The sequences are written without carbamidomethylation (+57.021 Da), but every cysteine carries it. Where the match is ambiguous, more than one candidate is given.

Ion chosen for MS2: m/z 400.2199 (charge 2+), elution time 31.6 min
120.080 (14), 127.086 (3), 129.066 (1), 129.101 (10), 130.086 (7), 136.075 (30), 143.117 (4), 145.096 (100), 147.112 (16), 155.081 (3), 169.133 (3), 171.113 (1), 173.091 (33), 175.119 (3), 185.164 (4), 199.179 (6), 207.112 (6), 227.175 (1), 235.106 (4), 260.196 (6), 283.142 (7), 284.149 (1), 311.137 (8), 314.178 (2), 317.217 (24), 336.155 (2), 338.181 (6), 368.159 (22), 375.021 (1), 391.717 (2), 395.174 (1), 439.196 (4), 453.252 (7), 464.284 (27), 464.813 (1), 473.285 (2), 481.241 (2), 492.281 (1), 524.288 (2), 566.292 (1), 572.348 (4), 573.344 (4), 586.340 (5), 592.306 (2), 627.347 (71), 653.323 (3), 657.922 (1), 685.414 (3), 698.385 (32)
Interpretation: TAYFGIK (confidence 0.99)
PTMs: none
Calculated mass: 798.4276 Da
Error: -2.9 ppm
Bonds covered: 6 of 6
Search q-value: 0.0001
Protein: SXP/RAL-2 family protein Ani s 5-like cation-binding domain-containing protein (srlf-7, Q18577)
Taxon: Caenorhabditis elegans
Measured neutral mass: 798.425 Da
Explained peaks: 120.080 is immonium F, 129.101 is y1-H2O+, 130.086 is y1-NH3+, 136.075 is immonium Y, 143.117 is int(GI-CO), 145.096 is a2+, 147.112 is y1+, 155.081 is b2-H2O+, 171.113 is int(GI), 173.091 is b2+, 207.112 is int(AY-CO), 235.106 is int(AY), 260.196 is y2+, 283.142 is int(YF-CO), 311.137 is int(YF), 314.178 is y5++, 317.217 is y3+, 336.155 is b3+, 368.159 is int(YFG), 439.196 is int(AYFG), 464.284 is y4+, 481.241 is int(YFGI), 627.347 is y5+, 653.323 is b6+, 698.385 is y6+

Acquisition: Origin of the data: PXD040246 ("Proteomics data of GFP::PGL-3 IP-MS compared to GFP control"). The sample was taken from Caenorhabditis elegans. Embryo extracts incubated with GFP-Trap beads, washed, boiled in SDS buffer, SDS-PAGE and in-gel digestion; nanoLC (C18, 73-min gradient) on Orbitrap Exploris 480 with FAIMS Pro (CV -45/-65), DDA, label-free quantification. Recorded for this sample: material: embryos; treatment: heat stress (26 °C); extract: GFP-Trap immunoprecipitation. Digestion protease: trypsin. Note that the data were acquired on Orbitrap Exploris 480 with HCD fragmentation.